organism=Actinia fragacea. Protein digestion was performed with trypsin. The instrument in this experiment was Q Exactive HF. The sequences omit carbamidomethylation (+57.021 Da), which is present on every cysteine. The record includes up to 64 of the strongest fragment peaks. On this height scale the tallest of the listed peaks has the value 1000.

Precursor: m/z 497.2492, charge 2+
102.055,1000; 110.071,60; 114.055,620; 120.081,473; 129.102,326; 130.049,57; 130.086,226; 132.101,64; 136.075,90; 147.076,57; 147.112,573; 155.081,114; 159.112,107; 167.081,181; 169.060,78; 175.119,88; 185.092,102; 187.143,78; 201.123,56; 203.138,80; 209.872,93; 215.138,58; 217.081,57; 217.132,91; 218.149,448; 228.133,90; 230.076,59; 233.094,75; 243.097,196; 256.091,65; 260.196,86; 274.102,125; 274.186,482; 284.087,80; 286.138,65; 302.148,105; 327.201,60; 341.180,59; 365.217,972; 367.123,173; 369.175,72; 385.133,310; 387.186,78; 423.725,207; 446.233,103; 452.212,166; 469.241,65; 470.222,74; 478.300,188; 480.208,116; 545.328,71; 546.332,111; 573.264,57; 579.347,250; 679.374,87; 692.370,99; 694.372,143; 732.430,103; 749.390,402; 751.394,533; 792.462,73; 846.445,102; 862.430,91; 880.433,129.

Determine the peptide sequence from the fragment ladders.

The neutral mass of the precursor (m/z 497.2492, 2+) is 992.484 Da.

y ions read from the C-terminal end; the starting point is water plus a proton (19.018):
y1 147.112: +128.094 = K
y2 218.149: +71.037 = A
y3 365.217: +147.068 = F
y4 478.300: +113.083 = L/I
y5 579.347: +101.047 = T
y6 694.372: +115.025 = D
y7 751.394: +57.022 = G
y8 880.433: +129.039 = E
Last y ion to MH+: 113.06 = A with the terminal +42.01

b series, read from the N-terminus, starting from a proton (1.007):
b1 114.055: +113.048 = A with the terminal +42.01
b2 243.097: +129.042 = E

The spectrum is assigned to [Acetyl]-AEGDTIFAK, calculated mass 992.481 Da. These steps cannot tell L from I.

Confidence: near certain
Fragment annotation: 102.055 = imm. E | 114.055 = b1 | 120.081 = imm. F | 129.102 = y1-H2O | 130.086 = y1-NH3 | 147.112 = y1 | 187.143 = int(TI-CO) | 201.123 = y2-NH3 | 215.138 = int(TI) | 217.081 = int(DT) | 218.149 = y2 | 243.097 = b2 | 256.091 = int(GDT-H2O) | 274.102 = int(GDT) | 365.217 = y3 | 387.186 = int(GDTI) | 478.300 = y4 | 579.347 = y5 | 694.372 = y6 | 751.394 = y7 | 862.430 = y8-H2O | 880.433 = y8